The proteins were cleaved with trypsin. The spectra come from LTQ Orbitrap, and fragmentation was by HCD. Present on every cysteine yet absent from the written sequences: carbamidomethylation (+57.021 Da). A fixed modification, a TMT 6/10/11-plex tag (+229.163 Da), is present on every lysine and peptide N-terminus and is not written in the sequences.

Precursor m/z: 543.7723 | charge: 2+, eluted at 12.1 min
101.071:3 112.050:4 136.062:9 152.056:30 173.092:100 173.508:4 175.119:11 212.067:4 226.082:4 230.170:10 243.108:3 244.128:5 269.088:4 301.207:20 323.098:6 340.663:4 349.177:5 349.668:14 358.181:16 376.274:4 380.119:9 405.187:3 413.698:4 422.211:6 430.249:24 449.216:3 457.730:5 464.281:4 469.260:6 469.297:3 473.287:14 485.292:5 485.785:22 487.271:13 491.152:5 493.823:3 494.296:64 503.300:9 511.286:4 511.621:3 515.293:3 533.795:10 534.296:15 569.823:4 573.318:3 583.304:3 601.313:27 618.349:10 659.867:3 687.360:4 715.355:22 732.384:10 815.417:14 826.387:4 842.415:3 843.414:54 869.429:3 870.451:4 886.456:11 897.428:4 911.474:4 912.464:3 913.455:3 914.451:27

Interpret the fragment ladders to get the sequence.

At charge 2+, a precursor m/z of 543.7723 gives a neutral mass of 1085.530 Da.

Starting from a proton (1.007), the b series reads from the N-terminus:
b1 301.207: +300.200 = A with the terminal +229.16
b2 430.249: +129.042 = E
b3 487.271: +57.022 = G
b4 601.313: +114.042 = N
b5 715.355: +114.042 = N
b6 843.414: +128.059 = Q
b7 914.451: +71.037 = A
End of the b ladder to MH+ - H2O: 154.08 = maybe G + P; order not shown

These singly charged ions give only part of the sequence: AEGNNQA[gap 154.08].

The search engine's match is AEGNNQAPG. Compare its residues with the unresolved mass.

Gap 154.08 -> PG (154.074)
Total: 1085.530 Da calculated, 1085.530 Da from the precursor.

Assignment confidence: very strong, 99%
What each peak is:
101.071 → immonium Q
173.092 → y2
230.170 → whole tag
243.108 → internal NQ
244.128 → y3
301.207 → b1
430.249 → b2
469.260 → b3-H2O
487.271 → b3
573.318 → a4
583.304 → b4-H2O
601.313 → b4
687.360 → a5
715.355 → b5
815.417 → a6
826.387 → b6-NH3
843.414 → b6
886.456 → a7
897.428 → b7-NH3
914.451 → b7